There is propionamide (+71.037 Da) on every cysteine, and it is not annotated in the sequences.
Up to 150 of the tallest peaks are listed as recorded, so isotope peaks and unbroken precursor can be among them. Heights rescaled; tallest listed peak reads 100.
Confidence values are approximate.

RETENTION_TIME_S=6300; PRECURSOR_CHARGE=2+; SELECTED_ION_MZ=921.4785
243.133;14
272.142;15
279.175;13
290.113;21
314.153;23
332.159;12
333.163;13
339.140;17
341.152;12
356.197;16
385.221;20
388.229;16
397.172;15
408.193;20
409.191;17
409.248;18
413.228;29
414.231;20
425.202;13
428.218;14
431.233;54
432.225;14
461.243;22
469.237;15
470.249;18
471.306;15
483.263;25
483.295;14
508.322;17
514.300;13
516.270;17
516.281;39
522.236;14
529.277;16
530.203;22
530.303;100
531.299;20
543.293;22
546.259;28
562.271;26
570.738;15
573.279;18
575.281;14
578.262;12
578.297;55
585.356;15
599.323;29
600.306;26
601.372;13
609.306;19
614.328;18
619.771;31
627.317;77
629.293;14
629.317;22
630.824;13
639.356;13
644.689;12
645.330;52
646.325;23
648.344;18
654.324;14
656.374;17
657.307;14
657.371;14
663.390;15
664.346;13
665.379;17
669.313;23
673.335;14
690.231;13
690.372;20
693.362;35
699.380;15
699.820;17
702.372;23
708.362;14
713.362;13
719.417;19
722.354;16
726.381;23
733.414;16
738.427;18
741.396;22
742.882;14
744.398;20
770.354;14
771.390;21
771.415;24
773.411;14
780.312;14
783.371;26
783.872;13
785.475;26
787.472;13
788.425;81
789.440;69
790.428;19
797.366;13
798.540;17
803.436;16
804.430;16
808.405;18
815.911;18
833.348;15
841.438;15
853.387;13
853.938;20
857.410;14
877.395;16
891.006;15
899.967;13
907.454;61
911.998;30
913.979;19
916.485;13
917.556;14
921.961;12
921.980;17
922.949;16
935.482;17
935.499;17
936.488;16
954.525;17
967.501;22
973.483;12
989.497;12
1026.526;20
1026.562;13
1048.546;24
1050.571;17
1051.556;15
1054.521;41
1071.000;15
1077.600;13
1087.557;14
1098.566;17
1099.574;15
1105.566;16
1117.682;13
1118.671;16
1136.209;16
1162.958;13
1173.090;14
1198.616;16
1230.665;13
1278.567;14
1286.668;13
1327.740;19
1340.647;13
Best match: DVPFSVVYFPLFANLN
Conf.: fairly high, 90%
Competing matches: none in contention
Calculated mass: 1840.9400 Da
Precursor mass error: +1.3 ppm
Explained intensity: 25%
Protein's organism: Homo sapiens
Specificity: one end was not made by the enzyme
Residues whose order the peaks leave open: D1-S5, P10-L11, A13-N16
Interpreted peaks: int. PFSVV 530.303 | y7 788.425 | b6-H2O 627.317 | b8 907.454 | y5 578.297 | y4 431.233 | b6 645.330 | b9 1054.521 | int. PFSVVY 693.362 | b5 546.259 | y7-NH3 771.415 | b7-H2O 726.381 | int. PLFAN 543.293 | b7 744.398 | int. YFP 408.193 | y8 935.499 | y9 1098.566 | y9 13C 1099.574

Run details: Material from Homo sapiens was analysed. Experimental condition: material: cerebral cortex; clinical group: chronic traumatic encephalopathy; extract: sarkosyl-insoluble fraction. Enzymatic digestion was performed using trypsin. Instrument used: timsTOF Pro.